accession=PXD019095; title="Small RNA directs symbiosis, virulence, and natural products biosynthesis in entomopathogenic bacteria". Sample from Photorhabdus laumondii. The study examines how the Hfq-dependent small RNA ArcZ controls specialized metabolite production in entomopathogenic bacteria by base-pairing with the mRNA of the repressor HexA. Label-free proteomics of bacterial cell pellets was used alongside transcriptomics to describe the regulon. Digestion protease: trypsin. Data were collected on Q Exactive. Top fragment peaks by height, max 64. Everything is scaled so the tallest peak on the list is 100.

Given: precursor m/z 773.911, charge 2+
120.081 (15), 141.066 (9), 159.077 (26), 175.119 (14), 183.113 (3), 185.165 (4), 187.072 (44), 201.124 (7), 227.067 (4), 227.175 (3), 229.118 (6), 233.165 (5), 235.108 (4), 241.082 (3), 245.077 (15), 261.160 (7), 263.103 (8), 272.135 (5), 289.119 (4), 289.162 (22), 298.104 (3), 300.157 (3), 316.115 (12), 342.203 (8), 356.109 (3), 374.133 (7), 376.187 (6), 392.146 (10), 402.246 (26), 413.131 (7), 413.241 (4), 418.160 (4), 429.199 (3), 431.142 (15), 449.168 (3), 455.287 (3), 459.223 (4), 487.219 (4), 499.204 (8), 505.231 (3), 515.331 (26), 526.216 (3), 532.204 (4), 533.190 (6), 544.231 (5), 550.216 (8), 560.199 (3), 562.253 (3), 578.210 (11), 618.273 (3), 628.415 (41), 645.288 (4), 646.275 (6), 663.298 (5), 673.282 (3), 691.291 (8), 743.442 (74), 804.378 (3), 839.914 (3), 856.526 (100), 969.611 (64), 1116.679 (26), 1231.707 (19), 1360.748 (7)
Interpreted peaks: y1 +R = 175.119, y2 +N = 289.162, y3 +I = 402.246, y4 +L = 515.331, y5 +L = 628.415, y6 +D = 743.442, y7 +L = 856.526, y8 +L = 969.611, y9 +F = 1116.679, y10 +D = 1231.707, y11 +E = 1360.748, b2 +GE = 187.072, b3 +E = 316.115, b4 +D = 431.142, b5 +F = 578.210, b6 +L = 691.291, b7 +L = 804.378, y2-NH3 = 272.135, b3-H2O = 298.104, b4-H2O = 413.131, b5-H2O = 560.199, b6-H2O = 673.282, a2 = 159.077, a5 = 550.216, a6 = 663.298, int(LD-CO) = 201.124, int(ED-H2O) = 227.067, int(LL) = 227.175, int(LD) = 229.118, int(FL-CO) = 233.165, int(DF-CO) = 235.108, int(ED) = 245.077, int(FL) = 261.160, int(DF) = 263.103, int(LLD) = 342.203, int(EDF-H2O) = 374.133, int(DFL) = 376.187, int(EDF) = 392.146, int(LLDL) = 455.287, int(EDFL) = 505.231, Imm-F = 120.081
Best hit: GEEDFLLDLLINR
Confidence: high, 99%
Other possibilities: none
Mods: none; Molecular formula: C69H111N17O23; Share of listed intensity explained: 88%; Bonds covered: 11 of 12; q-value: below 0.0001; Species: Photorhabdus laumondii; Precursor neutral mass: 1545.807 Da; Order not fixed by the main ion series: G1-E2